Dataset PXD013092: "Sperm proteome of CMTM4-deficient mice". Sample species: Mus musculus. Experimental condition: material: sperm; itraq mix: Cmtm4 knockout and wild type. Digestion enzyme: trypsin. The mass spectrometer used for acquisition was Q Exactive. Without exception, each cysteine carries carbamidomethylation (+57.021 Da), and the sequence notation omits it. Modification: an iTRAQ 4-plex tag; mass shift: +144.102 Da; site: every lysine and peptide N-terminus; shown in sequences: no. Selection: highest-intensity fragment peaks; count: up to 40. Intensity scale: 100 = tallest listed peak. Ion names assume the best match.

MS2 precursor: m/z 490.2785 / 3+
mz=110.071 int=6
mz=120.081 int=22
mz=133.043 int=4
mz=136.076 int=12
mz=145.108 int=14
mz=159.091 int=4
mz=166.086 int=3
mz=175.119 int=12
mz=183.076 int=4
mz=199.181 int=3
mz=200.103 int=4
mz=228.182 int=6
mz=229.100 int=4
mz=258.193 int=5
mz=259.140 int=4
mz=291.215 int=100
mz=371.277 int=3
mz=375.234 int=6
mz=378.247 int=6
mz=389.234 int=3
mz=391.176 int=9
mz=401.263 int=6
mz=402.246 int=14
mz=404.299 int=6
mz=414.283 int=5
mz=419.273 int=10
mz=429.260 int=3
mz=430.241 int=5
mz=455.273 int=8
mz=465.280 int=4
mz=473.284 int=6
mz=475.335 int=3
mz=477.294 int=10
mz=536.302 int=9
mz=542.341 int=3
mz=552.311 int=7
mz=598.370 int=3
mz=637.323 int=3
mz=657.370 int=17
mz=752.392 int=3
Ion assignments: 291.215: y1 +K; 378.247: y2 +S; 465.280: y3 +S; 552.311: y4 +S; 258.193: b1 +L; 414.283: b3 +GV; 542.341: b4 +Q; 657.370: b5 +D; 120.081: immonium F; 145.108: intact tag
Top hit: LGVQDLFSSSK
ID confidence: 99%
Also possible: n/a
Monoisotopic mass: 1467.8177 Da; Error: -2.7 ppm; Intensity explained: 51%; Cleavages seen: 8 of 10; Order not fixed by the main ion series: G2-V3, L6-F7